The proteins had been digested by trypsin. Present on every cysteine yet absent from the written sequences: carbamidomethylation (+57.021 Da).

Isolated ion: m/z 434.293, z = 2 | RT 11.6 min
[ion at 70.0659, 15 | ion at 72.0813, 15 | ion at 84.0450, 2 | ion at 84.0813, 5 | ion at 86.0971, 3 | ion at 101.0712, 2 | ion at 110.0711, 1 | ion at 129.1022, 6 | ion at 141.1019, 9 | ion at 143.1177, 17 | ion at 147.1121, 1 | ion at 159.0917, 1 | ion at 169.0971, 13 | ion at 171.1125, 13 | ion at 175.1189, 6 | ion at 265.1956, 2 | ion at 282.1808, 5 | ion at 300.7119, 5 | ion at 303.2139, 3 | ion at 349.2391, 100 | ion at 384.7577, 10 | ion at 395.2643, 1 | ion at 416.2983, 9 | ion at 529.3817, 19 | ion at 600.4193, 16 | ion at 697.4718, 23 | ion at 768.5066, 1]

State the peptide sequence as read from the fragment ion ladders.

With m/z 434.293 and charge 2+, the precursor has a neutral mass of 866.571 Da.

Series: y; read from: C-terminus; start: water plus a proton (19.018):
y1 175.1189: +156.1011 = R
y2 303.2139: +128.0950 = K
y3 416.2983: +113.0844 = L/I
y4 529.3817: +113.0834 = L/I
y5 600.4193: +71.0376 = A
y6 697.4718: +97.0525 = P
y7 768.5066: +71.0348 = A
End of the y ladder to MH+: 99.07 = V

The matching sequence is VAPALIKR, which has a calculated mass of 866.570 Da. These steps cannot tell L from I.

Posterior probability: 0.99
Assignments:
* 175.1189 = y1
* 303.2139 = y2
* 416.2983 = y3
* 529.3817 = y4
* 265.1956 = y4++
* 600.4193 = y5
* 300.7119 = y5++
* 697.4718 = y6
* 349.2391 = y6++
* 768.5066 = y7
* 384.7577 = y7++
* 171.1125 = b2
* 143.1177 = a2
* 141.1019 = internal AP-CO
* 169.0971 = internal AP
* 282.1808 = internal PAL
* 395.2643 = internal PALI
* 70.0659 = imm P
* 72.0813 = imm V
* 84.0813 = imm K-NH3
* 86.0971 = imm L/I